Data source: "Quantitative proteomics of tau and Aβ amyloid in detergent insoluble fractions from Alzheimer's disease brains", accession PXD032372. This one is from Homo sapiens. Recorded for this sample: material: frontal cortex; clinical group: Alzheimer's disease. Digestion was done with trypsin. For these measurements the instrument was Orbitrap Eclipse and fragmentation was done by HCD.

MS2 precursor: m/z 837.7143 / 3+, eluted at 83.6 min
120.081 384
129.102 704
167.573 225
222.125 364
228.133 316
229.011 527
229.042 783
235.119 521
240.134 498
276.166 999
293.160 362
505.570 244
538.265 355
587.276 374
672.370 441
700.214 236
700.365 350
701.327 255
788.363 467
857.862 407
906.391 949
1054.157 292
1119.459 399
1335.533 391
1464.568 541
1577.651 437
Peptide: (-17.03)-QKAEFIPHLESEDDTSYFDTR (0.99)
Mods: cyclisation to pyroglutamate on the N-terminus
Bonds covered: 12 of 20
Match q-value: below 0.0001
Protein: Microtubule-associated serine/threonine-protein kinase 1 (MAST1, Q9Y2H9)
Residues: 658-678
Organism: Homo sapiens
Neutral mass: 2510.121 Da
Residues the ladder does not order: Q1-K2, A3-F5, S11-E12, D13-T15, F18-D19, T20-R21
Annotated peaks: 120.081 is F immonium, 222.125 is b2-H2O, 235.119 is PH internal, 240.134 is b2, 276.166 is y2, 293.160 is b3-H2O, 538.265 is y4, 587.276 is b5, 672.370 is a6, 700.365 is b6, 701.327 is y5, 788.363 is y6, 857.862 is y14++, 906.391 is y15++, 1119.459 is y9, 1335.533 is y11, 1464.568 is y12, 1577.651 is y13